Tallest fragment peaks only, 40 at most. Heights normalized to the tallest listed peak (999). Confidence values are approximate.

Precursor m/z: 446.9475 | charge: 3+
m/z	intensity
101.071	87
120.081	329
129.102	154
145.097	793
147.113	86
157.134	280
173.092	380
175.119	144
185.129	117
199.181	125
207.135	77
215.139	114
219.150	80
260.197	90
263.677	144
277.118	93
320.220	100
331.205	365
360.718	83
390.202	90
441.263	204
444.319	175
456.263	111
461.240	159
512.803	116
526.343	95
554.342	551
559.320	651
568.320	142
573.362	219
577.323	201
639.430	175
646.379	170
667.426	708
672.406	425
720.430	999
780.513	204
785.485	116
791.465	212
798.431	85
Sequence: GRQVLIIIDGVR
Certainty: 99%
Mods: none
Molecular formula: C59H107N19O16
Calculated mass: 1337.8143 Da
Precursor error: +4.7 ppm
Explained intensity: 39%
Cleavages seen: 6 of 11
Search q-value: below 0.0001
From protein: TonB-dependent receptor plug (Celly_0153, F0RGG3)
Protein's organism: Cellulophaga lytica
Stretches of unproven order: G1-V4, I8-D9, G10-V11
Peak identities: 101.071 Q immonium; 175.119 y1; 331.205 y3; 441.263 b4; 526.343 a5; 554.342 b5; 559.320 y5; 639.430 a6; 667.426 b6; 672.406 y6; 780.513 b7; 785.485 y7
Probably co-isolated: TAFEIALK (2+, m/z 446.76): 147.113 y1; 173.092 b2; 260.197 y2; 444.319 y4; 573.362 y5; 720.430 y6; 791.465 y7

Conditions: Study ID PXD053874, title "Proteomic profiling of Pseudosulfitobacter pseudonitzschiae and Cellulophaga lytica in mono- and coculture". Organisms in this study: Cellulophaga lytica and Pseudosulfitobacter pseudonitzschiae. Recorded for this sample: material: cells from agar colonies; medium: RMAR agar (1.2% agar). Proteolytic enzyme: trypsin. Acquisition details: instrument Orbitrap Exploris 480, fragmentation HCD.